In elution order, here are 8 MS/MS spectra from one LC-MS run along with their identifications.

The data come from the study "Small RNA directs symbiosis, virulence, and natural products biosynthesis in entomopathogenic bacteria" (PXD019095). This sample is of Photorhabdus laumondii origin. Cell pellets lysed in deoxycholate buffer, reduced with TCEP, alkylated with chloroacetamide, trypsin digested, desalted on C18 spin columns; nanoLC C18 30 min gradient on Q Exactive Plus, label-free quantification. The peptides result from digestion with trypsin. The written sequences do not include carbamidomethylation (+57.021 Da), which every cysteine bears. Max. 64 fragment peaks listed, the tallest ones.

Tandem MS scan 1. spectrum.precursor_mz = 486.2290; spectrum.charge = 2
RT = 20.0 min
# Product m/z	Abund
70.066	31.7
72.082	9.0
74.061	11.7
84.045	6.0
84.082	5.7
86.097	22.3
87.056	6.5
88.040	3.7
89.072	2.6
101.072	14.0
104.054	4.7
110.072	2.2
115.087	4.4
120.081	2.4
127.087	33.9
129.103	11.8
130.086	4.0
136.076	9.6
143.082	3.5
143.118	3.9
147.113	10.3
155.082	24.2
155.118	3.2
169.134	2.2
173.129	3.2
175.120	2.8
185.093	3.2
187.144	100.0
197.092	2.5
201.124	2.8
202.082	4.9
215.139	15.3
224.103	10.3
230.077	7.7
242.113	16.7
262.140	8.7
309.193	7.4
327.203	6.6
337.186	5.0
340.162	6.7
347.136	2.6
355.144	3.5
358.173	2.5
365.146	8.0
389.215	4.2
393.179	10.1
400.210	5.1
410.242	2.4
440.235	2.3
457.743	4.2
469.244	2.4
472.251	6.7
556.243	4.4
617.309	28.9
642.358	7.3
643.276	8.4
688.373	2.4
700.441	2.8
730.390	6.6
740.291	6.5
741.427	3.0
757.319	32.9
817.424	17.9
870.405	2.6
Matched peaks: a2 = 187.14; y6 = 757.32; imm. L/I = 86.10; b2 = 215.14; y1-H2O = 129.10; a1 = 74.06; y1 = 147.11; y3 = 393.18; imm. Y = 136.08; y2 = 262.14; y5 = 643.28; internal NSY = 365.15; y6-NH3 = 740.29; imm. N = 87.06; imm. K-NH3 = 84.08; internal NS = 202.08; imm. M = 104.05; y4 = 556.24; y1-NH3 = 130.09; imm. D = 88.04; y7 = 870.41; internal NSY-H2O = 347.14
Matches:
- TLNSYMDK (confidence 99%)
Precursor mass error: +0.5 ppm | Protein: DNA gyrase subunit B (gyrB, A0A6L9JNQ7)
Probably mixed in: GPSIMPGGQK, 2+, precursor 486.25. Ions: b2 = 155.08; b3 = 242.11; y4 = 389.22; y6 = 617.31; y7 = 730.39; y8 = 817.42

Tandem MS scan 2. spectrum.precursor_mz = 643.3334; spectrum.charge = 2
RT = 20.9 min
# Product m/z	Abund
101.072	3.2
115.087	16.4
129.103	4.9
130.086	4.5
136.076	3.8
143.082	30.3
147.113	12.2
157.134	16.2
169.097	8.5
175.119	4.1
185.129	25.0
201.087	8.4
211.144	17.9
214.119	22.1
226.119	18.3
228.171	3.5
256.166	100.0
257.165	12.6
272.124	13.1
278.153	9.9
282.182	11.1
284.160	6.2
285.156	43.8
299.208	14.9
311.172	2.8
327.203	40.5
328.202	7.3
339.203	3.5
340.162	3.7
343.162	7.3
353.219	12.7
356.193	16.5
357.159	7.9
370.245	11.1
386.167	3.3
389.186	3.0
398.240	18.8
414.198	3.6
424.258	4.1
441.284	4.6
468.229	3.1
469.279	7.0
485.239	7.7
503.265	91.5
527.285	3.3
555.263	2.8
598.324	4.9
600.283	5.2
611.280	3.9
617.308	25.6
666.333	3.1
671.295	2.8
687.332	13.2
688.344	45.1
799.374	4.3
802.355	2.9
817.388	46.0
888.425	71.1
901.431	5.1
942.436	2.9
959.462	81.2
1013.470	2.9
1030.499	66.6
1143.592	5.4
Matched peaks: b3 = 256.17; y4 = 503.27; y9 = 959.46; y8 = 888.43; y10 = 1030.50; y7 = 817.39; y6 = 688.34; b4 = 327.20; b2 = 143.08; y5 = 617.31; internal AI = 185.13; internal AAA = 214.12; b5 = 398.24; internal PQ = 226.12; a2 = 115.09; internal AI-CO = 157.13; a4 = 299.21; b3 isotope = 257.17; y1 = 147.11; a5 = 370.25; y2 = 278.15; internal PQM = 357.16; internal AAAE = 343.16; b4 isotope = 328.20; b6 = 469.28; y11 = 1143.59; y5-NH3 = 600.28; y1-H2O = 129.10; b7 = 598.32; a6 = 441.28; y1-NH3 = 130.09; y7-H2O = 799.37; internal NPQ = 340.16; a3 = 228.17; internal AEAN = 386.17; imm. Q = 101.07; y3-NH3 = 389.19; y10-NH3 = 1013.47; y9-NH3 = 942.44
Matches:
- AAIAAAEANPQMK (confidence 99%)
Precursor mass error: +2.0 ppm | Protein: Fumarate reductase flavoprotein subunit (frdA, A0A6L9JST4)
Probably mixed in: EAAIVDPGGEAEK, 2+, precursor 643.32. Ions: b2 = 201.09; b3 = 272.12; y7 = 687.33; y8 = 802.36; y9 = 901.43

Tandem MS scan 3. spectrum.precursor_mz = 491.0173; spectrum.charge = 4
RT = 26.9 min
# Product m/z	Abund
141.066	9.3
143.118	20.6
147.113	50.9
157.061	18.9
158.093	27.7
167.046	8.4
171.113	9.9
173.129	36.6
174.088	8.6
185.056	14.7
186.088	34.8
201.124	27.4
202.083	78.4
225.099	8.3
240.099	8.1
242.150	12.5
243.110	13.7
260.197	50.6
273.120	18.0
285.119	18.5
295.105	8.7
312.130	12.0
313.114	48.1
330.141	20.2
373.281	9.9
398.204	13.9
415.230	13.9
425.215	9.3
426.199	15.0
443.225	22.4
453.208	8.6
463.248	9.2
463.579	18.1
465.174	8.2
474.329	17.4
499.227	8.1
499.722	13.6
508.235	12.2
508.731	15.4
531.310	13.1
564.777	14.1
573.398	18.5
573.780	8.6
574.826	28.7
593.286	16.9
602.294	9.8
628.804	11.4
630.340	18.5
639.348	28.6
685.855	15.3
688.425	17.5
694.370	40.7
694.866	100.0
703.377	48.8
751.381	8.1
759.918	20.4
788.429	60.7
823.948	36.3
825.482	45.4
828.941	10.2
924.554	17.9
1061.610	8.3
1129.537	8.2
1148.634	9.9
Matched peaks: y12-NH3 2+ = 694.87; internal SN = 202.08; y14 2+ = 788.43; y1 = 147.11; y2 = 260.20; y12 2+ = 703.38; y7 = 825.48; y12-H2O 2+ = 694.37; a2 = 173.13; y15 2+ = 823.95; internal NA = 186.09; y10 2+ = 574.83; y11 2+ = 639.35; internal NA-CO = 158.09; b2 = 201.12; b5 = 443.23; internal GI-CO = 143.12; y13 2+ = 759.92; internal SNAG = 330.14; y5 = 573.40; y11-H2O 2+ = 630.34; internal SNA = 273.12; y8 = 924.55; y6 = 688.43; y4 = 474.33; b5-NH3 = 426.20; a5 = 415.23; internal NAG = 243.11; y9 2+ = 531.31; internal IQ = 242.15; b12-NH3 2+ = 628.80; y3 = 373.28; y10 = 1148.63; internal GI = 171.11; b12 3+ = 425.22; internal ESHV = 453.21; internal SN-CO = 174.09; internal SH = 225.10; y9 = 1061.61
Matches:
- ISNAGIQESHVHDVTIIK (confidence 99%)
Precursor mass error: +1.2 ppm | Protein: Inosine-5'-monophosphate dehydrogenase (guaB, A0A6L9JFE6)

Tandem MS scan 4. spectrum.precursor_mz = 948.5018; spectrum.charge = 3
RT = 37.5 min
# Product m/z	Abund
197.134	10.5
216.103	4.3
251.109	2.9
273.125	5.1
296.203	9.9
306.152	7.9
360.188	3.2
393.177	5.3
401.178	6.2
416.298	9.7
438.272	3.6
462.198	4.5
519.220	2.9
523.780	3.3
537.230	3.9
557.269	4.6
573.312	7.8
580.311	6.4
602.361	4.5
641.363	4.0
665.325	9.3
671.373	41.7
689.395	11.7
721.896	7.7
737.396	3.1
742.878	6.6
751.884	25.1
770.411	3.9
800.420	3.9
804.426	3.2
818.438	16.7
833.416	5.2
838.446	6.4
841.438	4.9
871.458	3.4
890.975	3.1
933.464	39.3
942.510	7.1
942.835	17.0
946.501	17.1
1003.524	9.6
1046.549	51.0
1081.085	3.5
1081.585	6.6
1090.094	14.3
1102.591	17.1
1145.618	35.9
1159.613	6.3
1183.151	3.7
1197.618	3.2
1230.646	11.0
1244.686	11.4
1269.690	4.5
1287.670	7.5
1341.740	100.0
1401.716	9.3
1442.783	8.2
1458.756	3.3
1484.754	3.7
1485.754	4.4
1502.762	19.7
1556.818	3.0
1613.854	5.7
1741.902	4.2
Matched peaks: y12 = 1341.74; y9 = 1046.55; y12 2+ = 671.37; y8 = 933.46; y10 = 1145.62; b17 2+ = 751.88; b17 = 1502.76; b10 = 946.50; b12 = 1102.59; precursor-NH3 3+ = 942.84; y7 = 818.44; y22 2+ = 1090.09; y6 = 689.40; y11 = 1244.69; b14 = 1230.65; y3 = 416.30; b11 = 1003.52; b16 = 1401.72; b7 = 665.33; y13 = 1442.78; y10 2+ = 573.31; y13 2+ = 721.90; b15 = 1287.67; y22-NH3 2+ = 1081.59; b17-H2O 2+ = 742.88; b13 2+ = 580.31; b13 = 1159.61; y15 = 1613.85; b4 = 393.18; b9 = 833.42; b19-NH3 2+ = 841.44; b5-H2O = 462.20; y5 = 602.36; y26 2+ = 1269.69; b17-H2O isotope = 1485.75; y17 = 1741.90; b6 = 537.23; y14-NH3 2+ = 770.41; b17-H2O = 1484.75; internal PAIGV = 438.27; y22-H2O 2+ = 1081.09; y17 2+ = 871.46; y9 2+ = 523.78; internal SSGK = 360.19; y14 = 1556.82; b6-H2O = 519.22
Matches:
- AAYSSGKPAIGVGAGNTPVVIDESADIKR (confidence 99%)
Precursor mass error: +0.4 ppm | Protein: Aldehyde-alcohol dehydrogenase (adhE, A0A6L9JRQ6)

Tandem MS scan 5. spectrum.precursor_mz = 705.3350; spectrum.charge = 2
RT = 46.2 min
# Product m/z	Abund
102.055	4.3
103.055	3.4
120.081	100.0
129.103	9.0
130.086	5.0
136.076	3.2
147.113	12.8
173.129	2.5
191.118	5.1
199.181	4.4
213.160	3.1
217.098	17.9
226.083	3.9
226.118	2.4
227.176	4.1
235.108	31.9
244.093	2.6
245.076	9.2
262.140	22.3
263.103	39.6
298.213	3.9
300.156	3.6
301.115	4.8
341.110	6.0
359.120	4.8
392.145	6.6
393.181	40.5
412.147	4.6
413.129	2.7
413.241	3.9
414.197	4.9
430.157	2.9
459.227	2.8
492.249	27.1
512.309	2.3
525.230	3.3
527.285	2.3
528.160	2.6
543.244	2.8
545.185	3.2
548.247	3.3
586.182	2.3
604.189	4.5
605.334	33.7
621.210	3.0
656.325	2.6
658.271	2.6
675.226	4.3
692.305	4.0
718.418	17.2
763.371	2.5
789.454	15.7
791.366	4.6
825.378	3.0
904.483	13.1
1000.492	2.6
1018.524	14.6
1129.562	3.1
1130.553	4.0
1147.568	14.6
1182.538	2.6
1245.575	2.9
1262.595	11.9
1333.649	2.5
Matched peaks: imm. F = 120.08; y3 = 393.18; b2 = 263.10; y5 = 605.33; a2 = 235.11; y4 = 492.25; y2 = 262.14; y6 = 718.42; y7 = 789.45; y9 = 1018.52; y10 = 1147.57; y8 = 904.48; y1 = 147.11; y11 = 1262.60; internal DE = 245.08; y1-H2O = 129.10; b3 = 392.15; internal DEN-H2O = 341.11; y1-NH3 = 130.09; internal NDAI = 414.20; internal DEN = 359.12; internal NDA = 301.12; b5-NH3 = 604.19; internal IL-CO = 199.18; b6-NH3 = 675.23; imm. E = 102.06; internal IL = 227.18; y10-H2O isotope = 1130.55; internal EN-H2O = 226.08; internal AIL = 298.21; internal DAIL = 413.24; internal DAI = 300.16; internal LV = 213.16; y10-H2O = 1129.56; b5 = 621.21; internal ENDA = 430.16; internal LVMD = 459.23; internal EN = 244.09
Matches:
- FDENDAILVMDK (confidence 99%)
Precursor mass error: +0.7 ppm | Protein: 4-hydroxyphenylacetate 3-monooxygenase, oxygenase component (hpaB, A0A6L9JNE8)

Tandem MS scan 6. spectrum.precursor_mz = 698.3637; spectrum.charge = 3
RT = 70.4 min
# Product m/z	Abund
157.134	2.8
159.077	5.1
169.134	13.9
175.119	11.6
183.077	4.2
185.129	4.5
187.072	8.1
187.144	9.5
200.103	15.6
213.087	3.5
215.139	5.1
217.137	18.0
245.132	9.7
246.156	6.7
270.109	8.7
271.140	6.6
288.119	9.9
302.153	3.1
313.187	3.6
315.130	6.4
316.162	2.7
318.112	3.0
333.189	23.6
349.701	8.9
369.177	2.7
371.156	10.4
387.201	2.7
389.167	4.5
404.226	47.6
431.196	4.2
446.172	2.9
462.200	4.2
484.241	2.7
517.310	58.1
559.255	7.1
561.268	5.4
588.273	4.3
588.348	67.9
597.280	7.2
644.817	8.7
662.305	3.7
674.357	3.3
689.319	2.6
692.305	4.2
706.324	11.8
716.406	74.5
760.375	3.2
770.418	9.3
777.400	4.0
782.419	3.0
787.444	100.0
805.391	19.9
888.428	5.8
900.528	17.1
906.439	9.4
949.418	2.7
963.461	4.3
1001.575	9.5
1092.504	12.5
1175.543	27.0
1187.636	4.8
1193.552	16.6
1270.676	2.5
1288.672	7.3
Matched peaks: y8 = 787.44; y7 = 716.41; y6 = 588.35; y5 = 517.31; y4 = 404.23; b11-H2O = 1175.54; y3 = 333.19; b7 = 805.39; a2 = 217.14; y9 = 900.53; b11 = 1193.55; internal AQ = 200.10; b10 = 1092.50; b6 = 706.32; y1 = 175.12; internal TGE = 288.12; b2 = 245.13; internal TI-CO = 187.14; y10 = 1001.58; b8 = 906.44; y8-NH3 = 770.42; y7-H2O 2+ = 349.70; internal TGE-H2O = 270.11; internal GE = 187.07; b5 = 559.26; y2 = 246.16; internal AQA = 271.14; internal GEQ = 315.13; b8-H2O = 888.43; internal TG = 159.08; internal TI = 215.14; y12 = 1187.64; internal IA = 185.13; internal TGET = 389.17; b9 = 963.46; internal GEQF = 462.20; b4 = 431.20; a7 = 777.40; internal IAQ = 313.19; b3 = 302.15; internal MGE = 318.11; internal MGEQ = 446.17; internal IA-CO = 157.13; y4-NH3 = 387.20; y3-NH3 = 316.16; y13-H2O = 1270.68
Matches:
- LMGEQFVTGETIAQALASAR (confidence 99%)
Precursor mass error: +3.3 ppm | Protein: Bifunctional protein PutA (putA, A0A6L9JJ78)

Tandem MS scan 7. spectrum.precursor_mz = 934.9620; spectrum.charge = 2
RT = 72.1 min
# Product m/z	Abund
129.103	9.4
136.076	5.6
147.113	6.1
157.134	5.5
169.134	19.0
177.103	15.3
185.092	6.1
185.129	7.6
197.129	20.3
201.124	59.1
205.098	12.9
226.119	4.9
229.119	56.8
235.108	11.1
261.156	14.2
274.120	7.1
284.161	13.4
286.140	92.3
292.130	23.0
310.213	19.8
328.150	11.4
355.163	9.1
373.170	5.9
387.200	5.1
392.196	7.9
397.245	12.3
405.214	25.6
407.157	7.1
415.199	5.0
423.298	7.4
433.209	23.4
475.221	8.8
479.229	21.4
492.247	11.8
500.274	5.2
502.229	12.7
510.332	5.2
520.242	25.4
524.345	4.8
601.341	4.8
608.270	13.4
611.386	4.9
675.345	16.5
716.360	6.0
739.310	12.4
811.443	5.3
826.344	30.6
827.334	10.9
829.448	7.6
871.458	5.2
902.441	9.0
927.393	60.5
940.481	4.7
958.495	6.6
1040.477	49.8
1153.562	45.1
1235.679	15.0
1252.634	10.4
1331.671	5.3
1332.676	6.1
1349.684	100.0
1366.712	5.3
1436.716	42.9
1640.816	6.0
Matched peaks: y12 = 1349.68; b3 = 286.14; y8 = 927.39; a2 = 201.12; b2 = 229.12; y9 = 1040.48; y10 = 1153.56; y13 = 1436.72; y7 = 826.34; a4 = 405.21; b5 = 520.24; b4 = 433.21; internal GFS = 292.13; y4 = 479.23; internal PV = 197.13; internal PVL = 310.21; internal PV-CO = 169.13; y12 2+ = 675.35; internal GF-CO = 177.10; y2 = 261.16; internal SPV = 284.16; y5 = 608.27; internal GF = 205.10; b5-H2O = 502.23; y6 = 739.31; internal SPVL = 397.25; a5 = 492.25; internal FS = 235.11; y7 isotope = 827.33; y11 = 1252.63; y1-H2O = 129.10; y3 = 392.20; b8 = 829.45; internal PVLL = 423.30; internal GFS-H2O = 274.12; y12-H2O isotope = 1332.68; y1 = 147.11; internal SP = 185.09; y15 = 1640.82; b7 = 716.36; b8-H2O = 811.44; y12-H2O = 1331.67; b4-H2O = 415.20; internal PVLLTS = 611.39; internal PVLLT = 524.35
Matches:
- DLGFSPVLLTSMESMNK (confidence 99%)
Precursor mass error: +1.9 ppm | Protein: ATP-grasp domain-containing protein (GPY51_01200, A0A6L9JID4)

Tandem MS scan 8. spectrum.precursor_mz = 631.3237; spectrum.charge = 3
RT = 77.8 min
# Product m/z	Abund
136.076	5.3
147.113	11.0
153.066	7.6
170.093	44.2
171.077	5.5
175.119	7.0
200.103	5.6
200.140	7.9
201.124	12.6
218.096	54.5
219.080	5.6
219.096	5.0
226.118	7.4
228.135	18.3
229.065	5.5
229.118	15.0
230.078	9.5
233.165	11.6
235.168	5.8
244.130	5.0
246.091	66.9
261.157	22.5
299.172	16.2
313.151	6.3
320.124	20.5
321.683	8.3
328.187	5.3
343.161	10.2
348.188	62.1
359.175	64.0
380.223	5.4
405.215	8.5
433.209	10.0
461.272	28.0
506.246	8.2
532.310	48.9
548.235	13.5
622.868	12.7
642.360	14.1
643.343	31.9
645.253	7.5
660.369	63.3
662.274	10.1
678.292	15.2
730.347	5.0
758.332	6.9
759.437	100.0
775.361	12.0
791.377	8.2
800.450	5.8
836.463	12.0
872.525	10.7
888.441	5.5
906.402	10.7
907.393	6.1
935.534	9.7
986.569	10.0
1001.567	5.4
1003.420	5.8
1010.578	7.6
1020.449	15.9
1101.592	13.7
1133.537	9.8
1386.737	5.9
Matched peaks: y7 = 759.44; b2 = 246.09; b3 = 359.18; y6 = 660.37; y3 = 348.19; a2 = 218.10; y5 = 532.31; y6-NH3 = 643.34; y4 = 461.27; y2 = 261.16; internal FGD = 320.12; internal NI = 228.14; internal VQA = 299.17; b9 = 1020.45; b6 = 678.29; internal DI = 229.12; y6-H2O = 642.36; y10 = 1101.59; internal IS = 201.12; y1 = 147.11; b8 = 906.40; y8 = 872.53; internal IDN = 343.16; internal IFGD = 433.21; y9 = 986.57; b10 = 1133.54; internal DN = 230.08; y6-H2O 2+ = 321.68; b4 = 506.25; b7 = 791.38; internal NI-CO = 200.14; b8 isotope = 907.39; y13 = 1386.74; b9-NH3 = 1003.42; internal QA = 200.10; b2-NH3 = 229.07; y7 2+ = 380.22; a2 isotope = 219.10; y2-NH3 = 244.13
Matches:
- NMIFGDIDNIVQAISNK (confidence 99%)
Precursor mass error: -0.9 ppm | Protein: Phosphotransferase (GPY51_20575, A0A6L9JSK9)